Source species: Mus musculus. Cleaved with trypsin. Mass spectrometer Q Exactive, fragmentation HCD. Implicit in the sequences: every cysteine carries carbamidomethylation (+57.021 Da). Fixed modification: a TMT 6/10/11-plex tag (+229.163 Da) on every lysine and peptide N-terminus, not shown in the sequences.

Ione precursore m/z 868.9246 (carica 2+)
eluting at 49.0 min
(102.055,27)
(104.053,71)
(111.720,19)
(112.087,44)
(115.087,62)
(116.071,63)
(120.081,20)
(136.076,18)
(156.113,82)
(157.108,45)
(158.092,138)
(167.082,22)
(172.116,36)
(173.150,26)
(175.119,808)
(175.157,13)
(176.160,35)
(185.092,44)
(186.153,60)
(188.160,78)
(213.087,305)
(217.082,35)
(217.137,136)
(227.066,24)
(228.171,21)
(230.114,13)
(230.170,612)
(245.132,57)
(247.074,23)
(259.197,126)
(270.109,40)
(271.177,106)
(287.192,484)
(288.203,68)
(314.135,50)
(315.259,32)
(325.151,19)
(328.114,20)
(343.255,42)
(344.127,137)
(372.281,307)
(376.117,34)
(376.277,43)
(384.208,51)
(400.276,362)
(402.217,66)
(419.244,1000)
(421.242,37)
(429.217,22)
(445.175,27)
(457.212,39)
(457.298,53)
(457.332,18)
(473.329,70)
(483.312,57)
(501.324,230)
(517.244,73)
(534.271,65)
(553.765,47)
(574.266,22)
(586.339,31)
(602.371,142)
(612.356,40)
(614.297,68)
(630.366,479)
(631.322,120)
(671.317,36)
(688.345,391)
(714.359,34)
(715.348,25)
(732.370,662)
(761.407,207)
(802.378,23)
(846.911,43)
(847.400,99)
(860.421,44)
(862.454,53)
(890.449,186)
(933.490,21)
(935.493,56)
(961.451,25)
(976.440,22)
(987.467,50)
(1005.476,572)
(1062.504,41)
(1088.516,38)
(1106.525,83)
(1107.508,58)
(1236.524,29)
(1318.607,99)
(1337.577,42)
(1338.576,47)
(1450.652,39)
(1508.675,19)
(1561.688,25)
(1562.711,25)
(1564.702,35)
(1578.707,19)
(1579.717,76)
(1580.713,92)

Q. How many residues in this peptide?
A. It contains 13 residues.

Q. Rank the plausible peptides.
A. {"GLTEMEDTPDMLR": 0.99}

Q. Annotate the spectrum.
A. immonium E at 102.055, immonium M at 104.053, immonium R-NH3 at 112.087, y1-H2O at 157.108, y1-NH3 at 158.092, y1 at 175.119, internal-PD-CO at 185.092, internal-PD at 213.087, internal-DT at 217.082, internal-ML-CO at 217.137, tag ion at 230.170, internal-ML at 245.132, internal-DM at 247.074, a1 at 259.197, y2-NH3 at 271.177, b1 at 287.192, y2 at 288.203, internal-DTP at 314.135, internal-PDM at 344.127, a2 at 372.281, internal-MED at 376.117, b2 at 400.276, y3-NH3 at 402.217, y3 at 419.244, internal-TPDM at 445.175, internal-PDML at 457.212, a3 at 473.329, b3-H2O at 483.312, b3 at 501.324, y4-NH3 at 517.244, y4 at 534.271, a4 at 602.371, b4-H2O at 612.356, y5-NH3 at 614.297, b4 at 630.366, y5 at 631.322, y6-H2O at 714.359, y6-NH3 at 715.348, y6 at 732.370, b5 at 761.407, y7 at 847.400, a6 at 862.454, b6 at 890.449, y8 at 976.440, b7-H2O at 987.467, b7 at 1005.476, b8-H2O at 1088.516, b8 at 1106.525, y10 at 1236.524, b10 at 1318.607, y11 at 1337.577, y11 13C at 1338.576, y12 at 1450.652

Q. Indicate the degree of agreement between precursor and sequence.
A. Error in ppm: +1.3 (calculated m/z 868.9235).

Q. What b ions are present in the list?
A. b1, b2, b3, b4, b5, b6, b7, b8 and b10.

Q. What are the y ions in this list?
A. y1, y2, y3, y4, y5, y6, y7, y8, y10, y11 and y12.